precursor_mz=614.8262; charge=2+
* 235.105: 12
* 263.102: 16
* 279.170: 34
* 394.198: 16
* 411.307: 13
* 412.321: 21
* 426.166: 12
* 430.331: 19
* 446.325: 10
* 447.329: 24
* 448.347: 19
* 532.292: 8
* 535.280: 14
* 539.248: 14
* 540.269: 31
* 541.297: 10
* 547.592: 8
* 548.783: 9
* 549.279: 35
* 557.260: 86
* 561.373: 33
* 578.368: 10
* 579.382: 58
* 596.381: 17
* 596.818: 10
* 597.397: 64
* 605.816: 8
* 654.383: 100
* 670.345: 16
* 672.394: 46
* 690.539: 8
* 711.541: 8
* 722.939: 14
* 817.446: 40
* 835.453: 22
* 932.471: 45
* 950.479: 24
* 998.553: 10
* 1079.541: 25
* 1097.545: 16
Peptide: ETSKLIYDFI
ID confidence: 99%
Modifications: none; Molecular formula: C58H89N11O18; Precursor error: -0.7 ppm; Intensity explained: 62%; Bond coverage: 6 of 9; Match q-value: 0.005; Residues the ladder does not order: E1-T2, S3-L5
Peaks accounted for: 279.17 = y_2, 394.20 = y_3, 557.26 = y_4, 670.35 = y_5, 998.55 = y_8, 672.39 = b_6, 835.45 = b_7, 950.48 = b_8, 1097.55 = b_9, 549.28 = b_9²⁺, 539.25 = y_4-H2O, 541.30 = b_5-H2O, 654.38 = b_6-H2O, 817.45 = b_7-H2O, 932.47 = b_8-H2O, 1079.54 = b_9-H2O, 540.27 = b_9-H2O²⁺, 605.82 = precursor-H2O²⁺, 263.10 = internal-DF, 426.17 = internal-YDF

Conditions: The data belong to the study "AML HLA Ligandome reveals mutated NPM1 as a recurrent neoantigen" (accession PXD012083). Sample organism: Homo sapiens. Sample conditions: material: peripheral blood mononuclear cells; clinical group: acute myeloid leukemia; extract: HLA-bound peptides (immunoprecipitation). Note that the peptides were measured with no protease digestion. The experiment used CID for fragmentation.